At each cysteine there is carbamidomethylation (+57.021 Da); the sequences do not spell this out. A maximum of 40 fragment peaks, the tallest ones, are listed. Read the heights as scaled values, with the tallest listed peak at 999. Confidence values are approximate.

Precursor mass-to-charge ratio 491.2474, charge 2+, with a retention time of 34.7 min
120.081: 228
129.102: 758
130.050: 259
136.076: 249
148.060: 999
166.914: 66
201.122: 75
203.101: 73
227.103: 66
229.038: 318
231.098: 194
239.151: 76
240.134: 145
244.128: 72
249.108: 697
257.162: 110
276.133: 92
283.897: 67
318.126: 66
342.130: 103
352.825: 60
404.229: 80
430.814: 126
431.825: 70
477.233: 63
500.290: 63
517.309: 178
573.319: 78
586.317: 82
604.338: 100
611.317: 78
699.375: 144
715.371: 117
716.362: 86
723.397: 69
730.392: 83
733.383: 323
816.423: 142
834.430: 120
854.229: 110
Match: KQFLSETE (99%)
Modifications: none
Formula: C43H68N10O16
Precursor mass error: -1.3 ppm
Cleavages seen: 6 of 7
From protein: Ubiquitin carboxyl-terminal hydrolase isozyme L1 (UCHL1, P09936)
Order not fixed by the main ion series: K1-Q2
Fragment annotation: 120.081 -> imm. F, 130.050 -> y1-H2O+, 148.060 -> y1+, 201.122 -> internal LS, 231.098 -> y2-H2O+, 239.151 -> b2-H2O+, 240.134 -> b2-NH3+, 249.108 -> y2+, 257.162 -> b2+, 276.133 -> internal QF, 318.126 -> internal SET, 404.229 -> b3+, 477.233 -> internal FLSE, 500.290 -> b4-NH3+, 517.309 -> b4+, 604.338 -> b5+, 715.371 -> b6-H2O+, 716.362 -> b6-NH3+, 733.383 -> b6+, 816.423 -> b7-H2O+, 834.430 -> b7+

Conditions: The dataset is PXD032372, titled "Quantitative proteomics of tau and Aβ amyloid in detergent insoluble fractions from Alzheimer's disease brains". The biological source of the sample is Homo sapiens. Experimental condition: material: frontal cortex; clinical group: Alzheimer's disease. Peptides were generated by digestion with Lys-N. How were the spectra acquired? On Orbitrap Eclipse, using HCD.